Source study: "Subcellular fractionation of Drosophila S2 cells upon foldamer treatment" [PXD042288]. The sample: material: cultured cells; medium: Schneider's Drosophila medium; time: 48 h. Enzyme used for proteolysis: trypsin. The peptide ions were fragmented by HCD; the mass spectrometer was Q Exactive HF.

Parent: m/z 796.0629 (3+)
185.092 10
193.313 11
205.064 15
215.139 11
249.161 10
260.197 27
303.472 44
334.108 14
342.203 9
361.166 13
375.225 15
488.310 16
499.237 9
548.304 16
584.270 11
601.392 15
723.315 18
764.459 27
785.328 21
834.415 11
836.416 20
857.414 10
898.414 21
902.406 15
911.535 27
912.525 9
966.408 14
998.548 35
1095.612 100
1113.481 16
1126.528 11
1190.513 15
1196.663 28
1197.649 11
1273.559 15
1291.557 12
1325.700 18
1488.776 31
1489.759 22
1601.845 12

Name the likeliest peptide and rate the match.
M(ox)GENSIHIYETPSFYLLDLK (99%)

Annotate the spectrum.
m/z 185.092: int. PS
m/z 205.064: b2
m/z 260.197: y2
m/z 334.108: b3
m/z 342.203: int. LLD
m/z 375.225: y3
m/z 488.310: y4
m/z 548.304: y9++
m/z 584.270: b6-CH4SO
m/z 601.392: y5
m/z 764.459: y6
m/z 785.328: b7
m/z 834.415: b8-CH4SO
m/z 898.414: b8
m/z 911.535: y7
m/z 998.548: y8
m/z 1095.612: y9
m/z 1190.513: b10
m/z 1196.663: y10
m/z 1273.559: b11-H2O
m/z 1291.557: b11
m/z 1325.700: y11
m/z 1488.776: y12
m/z 1601.845: y13

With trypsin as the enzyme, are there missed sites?
Zero missed sites.